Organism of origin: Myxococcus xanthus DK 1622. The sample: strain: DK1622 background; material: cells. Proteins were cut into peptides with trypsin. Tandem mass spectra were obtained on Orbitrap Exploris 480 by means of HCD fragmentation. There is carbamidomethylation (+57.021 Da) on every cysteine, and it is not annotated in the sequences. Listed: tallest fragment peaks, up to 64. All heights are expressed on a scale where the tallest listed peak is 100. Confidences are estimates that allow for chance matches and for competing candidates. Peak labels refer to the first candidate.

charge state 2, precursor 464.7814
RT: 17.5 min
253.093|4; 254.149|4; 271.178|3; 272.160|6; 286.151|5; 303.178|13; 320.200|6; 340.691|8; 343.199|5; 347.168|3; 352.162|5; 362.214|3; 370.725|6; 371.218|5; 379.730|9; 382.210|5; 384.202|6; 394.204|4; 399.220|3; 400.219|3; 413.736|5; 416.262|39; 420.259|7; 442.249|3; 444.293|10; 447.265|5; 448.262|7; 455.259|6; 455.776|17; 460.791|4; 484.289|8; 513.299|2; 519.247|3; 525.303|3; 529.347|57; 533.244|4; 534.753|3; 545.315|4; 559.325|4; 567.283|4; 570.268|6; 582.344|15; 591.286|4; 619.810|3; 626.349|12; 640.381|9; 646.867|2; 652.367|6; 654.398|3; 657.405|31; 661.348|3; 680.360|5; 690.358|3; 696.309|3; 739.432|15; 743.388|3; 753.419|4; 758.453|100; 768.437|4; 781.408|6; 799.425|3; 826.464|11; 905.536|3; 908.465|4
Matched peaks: 303.178 = y_2 | 416.262 = y_3 | 529.347 = y_4 | 657.405 = y_5 | 758.453 = y_6 | 379.730 = y_6++ | 272.160 = b_3 | 400.219 = b_4 | 513.299 = b_5 | 286.151 = y_2-NH3 | 640.381 = y_5-NH3 | 370.725 = y_6-H2O++ | 371.218 = y_6-NH3++ | 420.259 = y_7-H2O++ | 254.149 = b_3-H2O | 382.210 = b_4-H2O | 455.776 = precursor-H2O++ | 343.199 = int. TQI
Best match: AVTQILQR
Reliability: 99%
Runners-up: -
Chemical formula: C40H73N13O12
Monoisotopic mass: 927.5502 Da
Mass error: -2.1 ppm
Intensity explained: 58%
Cleavages seen: 5 of 7
Protein: DNA-binding reponse regulator HsfA (hsfA, Q1D1F9)
Protein's organism: Myxococcus xanthus
Observed mass: 927.548 Da